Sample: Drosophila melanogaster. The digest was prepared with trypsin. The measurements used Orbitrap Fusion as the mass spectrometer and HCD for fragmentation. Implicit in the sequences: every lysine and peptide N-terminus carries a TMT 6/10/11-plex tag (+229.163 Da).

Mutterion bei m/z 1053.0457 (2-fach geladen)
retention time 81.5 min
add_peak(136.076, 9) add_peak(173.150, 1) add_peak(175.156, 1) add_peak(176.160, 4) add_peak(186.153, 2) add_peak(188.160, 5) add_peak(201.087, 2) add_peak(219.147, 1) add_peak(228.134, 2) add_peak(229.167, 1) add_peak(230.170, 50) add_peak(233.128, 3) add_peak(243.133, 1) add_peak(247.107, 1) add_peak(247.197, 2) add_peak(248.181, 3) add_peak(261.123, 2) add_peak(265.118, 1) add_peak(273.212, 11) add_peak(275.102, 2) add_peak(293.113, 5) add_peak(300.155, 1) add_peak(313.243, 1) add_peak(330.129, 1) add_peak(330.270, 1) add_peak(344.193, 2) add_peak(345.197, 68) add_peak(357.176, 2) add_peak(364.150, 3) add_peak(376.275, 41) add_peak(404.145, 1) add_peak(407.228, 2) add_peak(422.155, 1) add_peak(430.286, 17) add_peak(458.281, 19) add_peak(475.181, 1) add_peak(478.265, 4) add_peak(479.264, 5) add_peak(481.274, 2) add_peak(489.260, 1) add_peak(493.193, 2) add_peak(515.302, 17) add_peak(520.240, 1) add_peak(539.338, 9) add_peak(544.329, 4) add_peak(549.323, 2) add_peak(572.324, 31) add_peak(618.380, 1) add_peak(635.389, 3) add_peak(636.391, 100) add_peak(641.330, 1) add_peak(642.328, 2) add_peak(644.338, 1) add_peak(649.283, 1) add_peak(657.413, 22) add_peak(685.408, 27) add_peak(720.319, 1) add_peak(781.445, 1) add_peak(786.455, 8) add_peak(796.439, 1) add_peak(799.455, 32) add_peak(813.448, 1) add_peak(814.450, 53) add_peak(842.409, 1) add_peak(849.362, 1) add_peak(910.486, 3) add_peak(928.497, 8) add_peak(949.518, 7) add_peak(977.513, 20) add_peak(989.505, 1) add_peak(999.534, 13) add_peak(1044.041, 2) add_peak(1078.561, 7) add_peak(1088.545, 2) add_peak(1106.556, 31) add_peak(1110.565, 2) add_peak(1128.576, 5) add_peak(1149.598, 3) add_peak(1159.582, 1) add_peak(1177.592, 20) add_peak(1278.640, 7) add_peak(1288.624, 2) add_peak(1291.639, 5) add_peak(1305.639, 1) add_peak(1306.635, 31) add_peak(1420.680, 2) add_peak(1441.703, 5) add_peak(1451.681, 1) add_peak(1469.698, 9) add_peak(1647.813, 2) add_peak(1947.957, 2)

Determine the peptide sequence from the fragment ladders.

The precursor ion (m/z 1053.0457, charge 2+) has a neutral mass of 2104.077 Da.

Stepping through the y ions from the C-terminus, beginning from water plus a proton (19.018):
y1 376.275: +357.257 = K(+229.16)
y2 539.338: +163.063 = Y
y3 636.391: +97.053 = P
y4 799.455: +163.064 = Y
y5 928.497: +129.042 = E
y6 999.534: +71.037 = A
y7 1128.576: +129.042 = E
y8 1291.639: +163.063 = Y
y9 1420.680: +129.041 = E
y 1647.813: +227.133 = perhaps A + R, or L/I + N, or Q + V (order unknown)
Step from the last y ion to MH+: 457.27 = perhaps D + L/I, or E + V, or M + P, after taking off the terminal +229.16 (order unknown)

b fragments, read from the N-terminus, starting with one proton (1.007):
b1 345.197: +344.190 = D with the terminal +229.16
b2 458.281: +113.084 = L/I
b3 515.302: +57.021 = G
b4 572.324: +57.022 = G
b5 685.408: +113.084 = L/I
b6 814.450: +129.042 = E
b7 977.513: +163.063 = Y
b8 1106.556: +129.043 = E
b9 1177.592: +71.036 = A
b10 1306.635: +129.043 = E
b11 1469.698: +163.063 = Y
Whole peptide (MH+, less water) minus the last b ion: 617.38 = a stretch of undetermined residues

DIGGLEYEAEYPYK, calculated mass 2104.077 Da, is the peptide that was matched. The steps do not tell L from I, so the letters chosen there are not shown by the ladders.

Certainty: confident, 99%
Annotation: 136.076 is imm Y, 201.087 is internal EA, 228.134 is internal IGG, 230.170 is whole tag, 233.128 is internal YP-CO, 243.133 is internal LE, 261.123 is internal YP, 265.118 is internal EY-CO, 275.102 is internal EY-H2O, 293.113 is internal EY, 300.155 is internal GLE, 330.129 is internal EAE, 345.197 is b1, 357.176 is internal GGLE, 364.150 is internal YEA, 376.275 is y1, 404.145 is internal EYE-H2O, 422.155 is internal EYE, 430.286 is a2, 458.281 is b2, 493.193 is internal EYEA, 515.302 is b3, 539.338 is y2, 544.329 is a4, 572.324 is b4, 618.380 is y3-H2O, 636.391 is y3, 657.413 is a5, 685.408 is b5, 781.445 is y4-H2O, 786.455 is a6, 796.439 is b6-H2O, 799.455 is y4, 814.450 is b6, 910.486 is y5-H2O, 928.497 is y5, 949.518 is a7, 977.513 is b7, 999.534 is y6, 1044.041 is precursor-H2O(2+), 1078.561 is a8, 1088.545 is b8-H2O, 1106.556 is b8, 1110.565 is y7-H2O, 1128.576 is y7, 1149.598 is a9, 1159.582 is b9-H2O, 1177.592 is b9, 1278.640 is a10, 1288.624 is b10-H2O, 1291.639 is y8, 1306.635 is b10, 1420.680 is y9, 1441.703 is a11, 1451.681 is b11-H2O, 1469.698 is b11, 1647.813 is y12